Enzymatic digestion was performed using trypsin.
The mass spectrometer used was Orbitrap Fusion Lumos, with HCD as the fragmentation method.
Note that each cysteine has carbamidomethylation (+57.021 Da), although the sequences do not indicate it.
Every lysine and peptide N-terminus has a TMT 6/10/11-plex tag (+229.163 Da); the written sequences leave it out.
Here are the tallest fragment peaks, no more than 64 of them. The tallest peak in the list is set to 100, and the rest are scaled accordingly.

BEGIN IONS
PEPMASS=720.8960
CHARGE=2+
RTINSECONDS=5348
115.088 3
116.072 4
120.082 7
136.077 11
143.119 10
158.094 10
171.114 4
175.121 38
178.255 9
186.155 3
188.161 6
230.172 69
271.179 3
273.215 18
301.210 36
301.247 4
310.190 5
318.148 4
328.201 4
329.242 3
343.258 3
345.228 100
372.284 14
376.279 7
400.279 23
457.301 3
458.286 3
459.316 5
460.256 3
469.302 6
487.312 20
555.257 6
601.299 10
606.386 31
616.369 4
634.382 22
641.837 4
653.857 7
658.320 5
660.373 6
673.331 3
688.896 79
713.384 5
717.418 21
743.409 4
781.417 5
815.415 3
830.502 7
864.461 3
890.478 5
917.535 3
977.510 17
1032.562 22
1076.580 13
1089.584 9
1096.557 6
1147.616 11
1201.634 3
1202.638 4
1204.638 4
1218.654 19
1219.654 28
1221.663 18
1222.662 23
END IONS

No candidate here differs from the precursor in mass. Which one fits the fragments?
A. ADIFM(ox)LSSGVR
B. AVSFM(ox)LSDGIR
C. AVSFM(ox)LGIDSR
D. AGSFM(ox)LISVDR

B

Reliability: 99%
Ions assigned: y1 at 175.121 | y3 at 345.228 | y4 at 460.256 | y6 at 660.373 | b1 at 301.210 | b2 at 400.279 | b3 at 487.312 | b4 at 634.382 | b5 at 781.417 | b8 at 1096.557 | y1-NH3 at 158.094 | y2-NH3 at 271.179 | y3-NH3 at 328.201 | y7-CH4SO at 743.409 | y8-CH4SO at 890.478 | y9-CH4SO at 977.510 | y10-CH4SO at 1076.580 | b3-H2O at 469.302 | b4-H2O at 616.369 | b5-CH4SO at 717.418 | b6-CH4SO at 830.502 | b7-CH4SO at 917.535 | b8-CH4SO at 1032.562 | b9-CH4SO at 1089.584 | a1 at 273.215 | a2 at 372.284 | a3 at 459.316 | a4 at 606.386 | p-CH4SO^2 at 688.896 | immonium F at 120.082 | intact tag at 230.172